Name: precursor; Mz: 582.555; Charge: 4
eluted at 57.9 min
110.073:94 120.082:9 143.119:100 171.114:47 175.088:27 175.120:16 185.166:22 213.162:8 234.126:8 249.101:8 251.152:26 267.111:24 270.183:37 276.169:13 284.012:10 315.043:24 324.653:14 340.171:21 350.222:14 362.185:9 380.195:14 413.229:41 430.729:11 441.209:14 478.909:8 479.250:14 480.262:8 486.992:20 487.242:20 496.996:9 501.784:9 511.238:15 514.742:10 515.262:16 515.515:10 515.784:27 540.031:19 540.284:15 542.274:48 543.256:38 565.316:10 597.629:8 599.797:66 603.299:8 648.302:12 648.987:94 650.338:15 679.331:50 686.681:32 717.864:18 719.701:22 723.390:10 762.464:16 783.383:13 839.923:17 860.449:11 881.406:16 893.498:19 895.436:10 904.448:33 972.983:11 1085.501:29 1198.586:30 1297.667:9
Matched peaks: y1 175.120 | y2 276.169 | y3 413.229 | y4 542.274 | y5 679.331 | y5²⁺ 340.171 | y6 881.406 | y6²⁺ 441.209 | y7²⁺ 514.742 | y8 1085.501 | y8²⁺ 543.256 | y9 1198.586 | y9²⁺ 599.797 | y11²⁺ 717.864 | y11³⁺ 478.909 | y12²⁺ 783.383 | y13²⁺ 839.923 | y14²⁺ 904.448 | y14³⁺ 603.299 | y15²⁺ 972.983 | y15³⁺ 648.987 | y16³⁺ 686.681 | y16⁴⁺ 515.262 | y17³⁺ 719.701 | y17⁴⁺ 540.031 | b2 171.114 | b3 270.183 | b7 762.464 | b8 893.498 | b9²⁺ 515.784 | b10²⁺ 565.316 | y14-H2O²⁺ 895.436 | a2 143.119 | int IV-CO 185.166 | int IV 213.162 | int HE-H2O 249.101 | int LH 251.152 | int HE 267.111 | int VLH 350.222 | int LHE-H2O 362.185 | int LHE 380.195 | int HELM 511.238 | immonium H 110.073 | immonium F 120.082 | y16⁴⁺ M+1 515.515 | y17⁴⁺ M+1 540.284
Putative IDs:
* GIVLHELMHVLGFW(ox)HEHTR, 99%
Formula: C107H159N31O26S; Calculated mass: 2326.1793 Da; Explained intensity: 84%; Cleavages seen: 17 of 18; Protein: Astacin-like metalloendopeptidase (ASTL, Q6HA08); Location: 178-196; Protein's organism: Homo sapiens; Neutral mass: 2326.191 Da; Stretches of unproven order: G1-I2

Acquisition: Sample organism: Homo sapiens. Proteolytic enzyme: trypsin. Fragmented by HCD.